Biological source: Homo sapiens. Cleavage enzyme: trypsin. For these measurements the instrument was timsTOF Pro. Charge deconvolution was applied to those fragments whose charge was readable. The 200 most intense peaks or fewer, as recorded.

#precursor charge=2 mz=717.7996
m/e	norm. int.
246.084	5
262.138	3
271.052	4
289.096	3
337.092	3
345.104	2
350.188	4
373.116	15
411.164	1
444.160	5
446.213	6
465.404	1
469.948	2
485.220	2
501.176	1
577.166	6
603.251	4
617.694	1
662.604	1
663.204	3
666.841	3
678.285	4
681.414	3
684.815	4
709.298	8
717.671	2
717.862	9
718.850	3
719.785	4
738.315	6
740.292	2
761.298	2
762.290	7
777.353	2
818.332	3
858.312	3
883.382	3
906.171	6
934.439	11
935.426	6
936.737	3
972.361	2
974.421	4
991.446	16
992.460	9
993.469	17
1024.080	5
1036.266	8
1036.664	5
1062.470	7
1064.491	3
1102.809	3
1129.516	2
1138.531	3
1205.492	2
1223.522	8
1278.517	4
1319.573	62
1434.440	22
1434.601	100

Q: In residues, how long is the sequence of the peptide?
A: It has 12 residues.

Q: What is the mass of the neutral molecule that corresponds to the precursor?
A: The expression (m/z − 1.00728) × 2 evaluates to 1433.585 Da.

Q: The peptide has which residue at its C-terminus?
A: Residue: arginine (R).

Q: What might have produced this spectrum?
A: DPC[+57.0215]AGPVC[+57.0215]DC[+57.0215]KR
P(correct): 0.99

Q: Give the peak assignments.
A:
m/z 289.096: int C[+57.0215]AG
m/z 373.116: b3
m/z 444.160: b4
m/z 446.213: y3-NH3
m/z 501.176: b5
m/z 603.251: y10-NH3++
m/z 709.298: parent-NH3++
m/z 738.315: y5
m/z 934.439: y7
m/z 972.361: b9
m/z 974.421: y8-NH3
m/z 991.446: y8
m/z 1062.470: y9
m/z 1205.492: y10-NH3
m/z 1319.573: y11
m/z 1434.601: parent

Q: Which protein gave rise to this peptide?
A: Voltage-dependent calcium channel subunit alpha-2/delta-1 (CACNA2D1, P54289), residues 832 to 843.

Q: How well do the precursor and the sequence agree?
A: Taking 717.7998 as the calculated m/z, the error equals -0.2 ppm.

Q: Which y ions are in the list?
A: y5, y7, y8, y9 and y11.